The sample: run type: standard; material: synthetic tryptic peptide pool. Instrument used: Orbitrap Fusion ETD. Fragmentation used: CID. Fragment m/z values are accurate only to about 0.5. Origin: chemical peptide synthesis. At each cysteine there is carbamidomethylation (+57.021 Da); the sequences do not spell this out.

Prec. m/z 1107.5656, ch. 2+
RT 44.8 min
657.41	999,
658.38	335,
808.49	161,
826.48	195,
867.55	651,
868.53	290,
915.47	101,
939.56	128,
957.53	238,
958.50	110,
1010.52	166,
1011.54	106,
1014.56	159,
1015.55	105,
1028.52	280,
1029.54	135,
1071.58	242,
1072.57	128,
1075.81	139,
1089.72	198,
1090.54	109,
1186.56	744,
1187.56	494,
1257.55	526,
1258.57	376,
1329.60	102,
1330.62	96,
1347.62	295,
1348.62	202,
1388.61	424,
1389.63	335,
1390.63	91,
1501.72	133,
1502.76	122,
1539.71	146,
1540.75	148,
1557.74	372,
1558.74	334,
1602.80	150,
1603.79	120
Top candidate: AIADQLTLMAN[+0.9840]GM[+15.9949]PLPGGGTLR (strong)
Modified residues: deamidation on N11 and oxidation on M13
Molecular formula: C94H160N26O31S2
Calculated monoisotopic mass: 2213.1184 Da
Intensity explained: 89%
Cleavages seen: 9 of 21
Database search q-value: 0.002
Ion assignments: 657.41: y7+; 1186.56: y12+; 867.55: y9+; 1257.55: y13+; 1187.56: y12+ M+1; 1388.61: y14+; 1258.57: y13+ M+1; 1557.74: b15+; 658.38: y7+ M+1; 1389.63: y14+ M+1; 1558.74: b15+ M+1; 1347.62: b13+; 868.53: y9+ M+1; 1028.52: b10+; 1071.58: y11+; 957.53: b9+; 1348.62: b13+ M+1; 826.48: b8+; 1010.52: b10-H2O+; 808.49: b8-H2O+; 1014.56: y10+; 1602.80: y16+; 1539.71: b15-H2O+; 1029.54: b10+ M+1; 1501.72: y15+; 939.56: b9-H2O+; 1072.57: y11+ M+1; 1502.76: y15+ M+1; 1603.79: y16+ M+1; 958.50: b9+ M+1; 1329.60: b13-H2O+